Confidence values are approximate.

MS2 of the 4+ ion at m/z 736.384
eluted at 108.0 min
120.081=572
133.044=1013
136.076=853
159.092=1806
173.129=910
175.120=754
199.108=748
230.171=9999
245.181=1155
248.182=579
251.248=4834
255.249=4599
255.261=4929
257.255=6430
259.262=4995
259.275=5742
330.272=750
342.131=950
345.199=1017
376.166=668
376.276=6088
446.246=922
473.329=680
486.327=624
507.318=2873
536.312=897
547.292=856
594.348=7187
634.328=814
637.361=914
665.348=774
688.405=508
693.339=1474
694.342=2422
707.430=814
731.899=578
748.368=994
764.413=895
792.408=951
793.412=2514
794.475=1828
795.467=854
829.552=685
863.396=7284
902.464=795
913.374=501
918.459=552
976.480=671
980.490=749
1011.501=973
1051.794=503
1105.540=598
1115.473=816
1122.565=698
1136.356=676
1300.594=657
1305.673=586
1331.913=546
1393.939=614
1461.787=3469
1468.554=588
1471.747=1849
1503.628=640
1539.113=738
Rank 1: (+229.16)-DTTSNDIQK(+229.16)PEDSC(+57.02)VSLSMK(+229.16) - 99%
PTMs: a TMT 6/10/11-plex tag on the N-terminus, a TMT 6/10/11-plex tag on K9, carbamidomethylation on C14 and a TMT 6/10/11-plex tag on K20
Bond coverage: 13 of 19
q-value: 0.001
Precursor neutral mass: 2941.507 Da
Residues the ladder does not order: Q8-K9, P10-V15
Fragment ions:
120.081=572 [?]
133.044=1013 [immonium C(cam)]
136.076=853 [?]
159.092=1806 [?]
173.129=910 [?]
175.120=754 [?]
199.108=748 [?]
230.171=9999 [cleaved tag]
245.181=1155 [?]
248.182=579 [?]
251.248=4834 [?]
255.249=4599 [?]
255.261=4929 [?]
257.255=6430 [?]
259.262=4995 [?]
259.275=5742 [?]
330.272=750 [?]
342.131=950 [internal PED]
345.199=1017 [b1]
376.166=668 [?]
376.276=6088 [y1]
446.246=922 [b2]
473.329=680 [?]
486.327=624 [?]
507.318=2873 [y2]
536.312=897 [?]
547.292=856 [b3]
594.348=7187 [y3]
634.328=814 [b4]
637.361=914 [?]
665.348=774 [?]
688.405=508 [?]
693.339=1474 [?]
694.342=2422 [?]
707.430=814 [y4]
731.899=578 [?]
748.368=994 [b5]
764.413=895 [?]
792.408=951 [?]
793.412=2514 [?]
794.475=1828 [y5]
795.467=854 [?]
829.552=685 [?]
863.396=7284 [b6]
902.464=795 [?]
913.374=501 [?]
918.459=552 [?]
976.480=671 [b7]
980.490=749 [?]
1011.501=973 [?]
1051.794=503 [?]
1105.540=598 [?]
1115.473=816 [?]
1122.565=698 [?]
1136.356=676 [?]
1300.594=657 [?]
1305.673=586 [?]
1331.913=546 [?]
1393.939=614 [?]
1461.787=3469 [b9]
1468.554=588 [?]
1471.747=1849 [?]
1503.628=640 [?]
1539.113=738 [?]

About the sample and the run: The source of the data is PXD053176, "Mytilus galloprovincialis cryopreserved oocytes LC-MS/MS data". Derived from Mytilus galloprovincialis. Sample conditions: material: oocytes; multiplexed conditions: seawater control, DMSO 1.5 M, ethylene glycol 1.5 M, each cryoprotectant with flash freezing or monitored slow freezing; fraction: 4. Proteolytic enzyme: trypsin. The mass spectrometer was LTQ Orbitrap Elite.